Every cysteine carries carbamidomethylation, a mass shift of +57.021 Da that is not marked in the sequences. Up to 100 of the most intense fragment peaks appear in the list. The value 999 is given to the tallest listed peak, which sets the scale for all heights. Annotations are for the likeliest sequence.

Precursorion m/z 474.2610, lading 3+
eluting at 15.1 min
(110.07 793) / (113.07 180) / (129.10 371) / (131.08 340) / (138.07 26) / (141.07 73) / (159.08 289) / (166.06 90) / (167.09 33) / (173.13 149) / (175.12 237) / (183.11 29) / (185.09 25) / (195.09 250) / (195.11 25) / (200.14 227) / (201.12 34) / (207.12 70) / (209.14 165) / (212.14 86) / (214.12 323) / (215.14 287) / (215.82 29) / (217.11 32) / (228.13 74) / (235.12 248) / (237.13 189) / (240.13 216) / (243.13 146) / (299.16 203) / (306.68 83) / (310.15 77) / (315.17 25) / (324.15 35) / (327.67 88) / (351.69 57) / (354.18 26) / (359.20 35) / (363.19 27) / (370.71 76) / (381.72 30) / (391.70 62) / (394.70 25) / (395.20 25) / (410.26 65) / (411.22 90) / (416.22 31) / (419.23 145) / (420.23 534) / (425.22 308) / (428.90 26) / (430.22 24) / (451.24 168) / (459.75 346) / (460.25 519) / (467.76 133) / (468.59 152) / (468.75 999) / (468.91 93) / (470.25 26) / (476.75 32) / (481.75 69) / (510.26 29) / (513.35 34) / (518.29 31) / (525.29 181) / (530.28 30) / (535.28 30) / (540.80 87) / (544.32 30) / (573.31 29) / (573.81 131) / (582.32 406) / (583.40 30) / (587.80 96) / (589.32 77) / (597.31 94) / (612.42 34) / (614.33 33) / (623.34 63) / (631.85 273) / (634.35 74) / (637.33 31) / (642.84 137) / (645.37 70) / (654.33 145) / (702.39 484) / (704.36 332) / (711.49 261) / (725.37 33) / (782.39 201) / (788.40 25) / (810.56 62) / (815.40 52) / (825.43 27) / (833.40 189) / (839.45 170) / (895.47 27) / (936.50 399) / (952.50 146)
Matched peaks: y9 2+ (468.75), immonium H (110.07), y8 2+ (420.23), y7 (702.39), b6 (582.32), y9 (936.50), y9-H2O 2+ (459.75), a2 (131.08), VN internal (214.12), b2 (159.08), y12 2+ (631.85), HG internal (195.09), PH internal (235.12), y1 (175.12), NL-CO internal (200.14), b3-H2O (240.13), y10 2+ (525.29), y8 (839.45), prec-NH3 3+ (468.59), TV-CO internal (173.13), y11-NH3 2+ (573.81), y8-H2O 2+ (411.22), NL internal (228.13), b2-H2O (141.07), y6 (645.37), PH-CO internal (207.12), y12-NH3 2+ (623.34), y7 2+ (351.69), y3 (359.20), TV internal (201.12), HG-CO internal (167.09), y5 (544.32), y11-H2O 2+ (573.31), TV-H2O internal (183.11), b4-H2O (354.18), TVN internal (315.17), SP internal (185.09), b9-H2O 2+ (430.22)
Candidate peptides:
- GTVNLPHGTGKSPR, 0.99
Mods: none; Calculated monoisotopic mass: 1419.7583 Da; Mass error: +2.0 ppm; Organism: Frankia alni; Measured neutral mass: 1419.761 Da
Looks chimeric with: IEDAVSNAK/2 at m/z 473.75, with b2 (243.13), y4 (419.23), y5 (518.29), y7 (704.36), y8 (833.40)

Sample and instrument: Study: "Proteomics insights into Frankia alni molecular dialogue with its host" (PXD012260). Taxon: Frankia alni ACN14a. Cleaved with trypsin. The instrument was Q Exactive.